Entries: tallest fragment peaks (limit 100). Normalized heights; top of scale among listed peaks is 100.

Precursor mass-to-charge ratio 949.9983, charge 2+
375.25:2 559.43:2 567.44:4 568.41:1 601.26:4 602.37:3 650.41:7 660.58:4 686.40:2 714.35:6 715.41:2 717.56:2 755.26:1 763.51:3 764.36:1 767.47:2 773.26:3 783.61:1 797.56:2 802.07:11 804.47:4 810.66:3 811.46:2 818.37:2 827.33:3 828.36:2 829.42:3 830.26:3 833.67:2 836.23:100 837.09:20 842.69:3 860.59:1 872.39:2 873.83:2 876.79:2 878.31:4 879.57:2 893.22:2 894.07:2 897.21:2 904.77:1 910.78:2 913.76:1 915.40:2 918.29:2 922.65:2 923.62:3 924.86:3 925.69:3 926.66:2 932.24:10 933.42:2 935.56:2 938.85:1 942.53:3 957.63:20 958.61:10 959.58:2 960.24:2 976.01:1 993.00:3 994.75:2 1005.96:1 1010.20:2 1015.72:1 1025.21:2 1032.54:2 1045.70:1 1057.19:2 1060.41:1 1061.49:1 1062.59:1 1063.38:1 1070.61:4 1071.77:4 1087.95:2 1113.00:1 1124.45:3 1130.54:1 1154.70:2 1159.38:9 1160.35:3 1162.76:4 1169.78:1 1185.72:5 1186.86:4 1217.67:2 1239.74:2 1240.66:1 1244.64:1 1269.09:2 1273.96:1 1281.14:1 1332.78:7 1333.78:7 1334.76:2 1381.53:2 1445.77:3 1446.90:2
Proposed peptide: LDPQLM[Oxidation]DLPSLTALAER
Estimated probability: 99%
Share of listed intensity explained: 46%
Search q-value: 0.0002
Observed mass: 1897.982 Da
Peak annotations: 836.23 = y_15^2; 957.63 = y_9; 958.61 = y_9 13C; 1333.78 = y_12 13C; 1332.78 = y_12; 714.35 = b_6; 1185.72 = y_11; 1070.61 = y_10; 660.58 = y_6; 567.44 = b_5; 1186.86 = y_11 13C; 829.42 = b_7; 942.53 = b_8; 1445.77 = y_13; 842.69 = y_8-H2O; 1446.90 = y_13 13C; 715.41 = b_6 13C; 568.41 = b_5 13C

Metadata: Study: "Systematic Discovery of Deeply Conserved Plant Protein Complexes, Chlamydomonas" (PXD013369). The sample was taken from Chlamydomonas reinhardtii. Sample conditions: run type: fraction series; strain: UTEX 2337 (cell wall-less); material: whole cells; extract: nuclear extract (CelLytic PN kit); method: size exclusion fractionation (BioSep-SEC-s4000), Orbitrap Fusion; fraction: 27. enzyme=trypsin. Fragment m/z values are accurate only to about 0.5.